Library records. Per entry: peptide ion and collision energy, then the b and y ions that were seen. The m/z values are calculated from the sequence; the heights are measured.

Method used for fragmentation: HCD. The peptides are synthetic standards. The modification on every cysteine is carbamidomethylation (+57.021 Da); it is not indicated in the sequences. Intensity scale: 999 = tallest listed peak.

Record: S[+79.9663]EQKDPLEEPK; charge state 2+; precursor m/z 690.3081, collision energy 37
mz=147.113, ab=160, annotation=y1
mz=244.166, ab=999, annotation=y2
mz=373.208, ab=80, annotation=y3
mz=478.258, ab=30, annotation=y8++
mz=502.251, ab=90, annotation=y4
mz=615.335, ab=50, annotation=y5
mz=712.388, ab=669, annotation=y6
mz=827.415, ab=220, annotation=y7
mz=955.509, ab=160, annotation=y8
mz=1083.568, ab=10, annotation=y9

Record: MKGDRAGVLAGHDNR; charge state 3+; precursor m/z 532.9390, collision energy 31
mz=175.119, ab=30, annotation=y1
mz=260.143, ab=40, annotation=b2
mz=271.128, ab=110, annotation=y4++
mz=289.162, ab=340, annotation=y2
mz=299.638, ab=110, annotation=y5++
mz=335.157, ab=140, annotation=y6++
mz=391.699, ab=70, annotation=y7++
mz=404.189, ab=70, annotation=y3
mz=408.213, ab=100, annotation=b8++
mz=441.233, ab=20, annotation=y8++
mz=464.755, ab=120, annotation=b9++
mz=500.274, ab=100, annotation=b10++
mz=528.785, ab=20, annotation=b11++
mz=541.248, ab=80, annotation=y4
mz=583.313, ab=100, annotation=y11++
mz=597.314, ab=20, annotation=b12++
mz=598.269, ab=240, annotation=y5
mz=640.826, ab=20, annotation=y12++
mz=654.828, ab=180, annotation=b13++
mz=669.337, ab=999, annotation=y13++
mz=733.385, ab=370, annotation=y14++
mz=782.390, ab=50, annotation=y7
mz=815.419, ab=110, annotation=b8
mz=928.503, ab=60, annotation=b9
mz=999.540, ab=30, annotation=b10
mz=1056.562, ab=50, annotation=b11

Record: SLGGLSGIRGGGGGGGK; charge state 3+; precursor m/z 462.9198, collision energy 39
mz=147.113, ab=500, annotation=y1
mz=201.123, ab=420, annotation=b2
mz=204.134, ab=430, annotation=y2
mz=258.145, ab=140, annotation=b3
mz=261.156, ab=230, annotation=y3
mz=315.166, ab=80, annotation=b4
mz=318.177, ab=150, annotation=y4
mz=375.199, ab=90, annotation=y5
mz=408.228, ab=30, annotation=y10++
mz=432.220, ab=80, annotation=y6
mz=436.738, ab=160, annotation=y11++
mz=480.254, ab=549, annotation=y12++
mz=489.242, ab=70, annotation=y7
mz=536.797, ab=210, annotation=y13++
mz=546.263, ab=310, annotation=y8
mz=565.307, ab=250, annotation=y14++
mz=593.818, ab=999, annotation=y15++
mz=650.360, ab=20, annotation=y16++
mz=702.364, ab=120, annotation=y9
mz=815.448, ab=50, annotation=y10
mz=872.470, ab=280, annotation=y11
mz=959.502, ab=579, annotation=y12

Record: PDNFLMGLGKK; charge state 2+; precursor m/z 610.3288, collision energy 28
mz=147.113, ab=509, annotation=y1
mz=213.087, ab=579, annotation=b2
mz=275.208, ab=70, annotation=y2
mz=327.130, ab=519, annotation=b3
mz=332.229, ab=340, annotation=y3
mz=445.313, ab=80, annotation=y4
mz=474.198, ab=490, annotation=b4
mz=502.335, ab=619, annotation=y5
mz=504.289, ab=599, annotation=y9++
mz=561.802, ab=270, annotation=y10++
mz=587.282, ab=320, annotation=b5
mz=633.375, ab=989, annotation=y6
mz=718.323, ab=180, annotation=b6
mz=746.459, ab=939, annotation=y7
mz=775.344, ab=80, annotation=b7
mz=893.528, ab=450, annotation=y8
mz=1007.571, ab=999, annotation=y9
mz=1073.545, ab=120, annotation=b10
mz=1122.598, ab=809, annotation=y10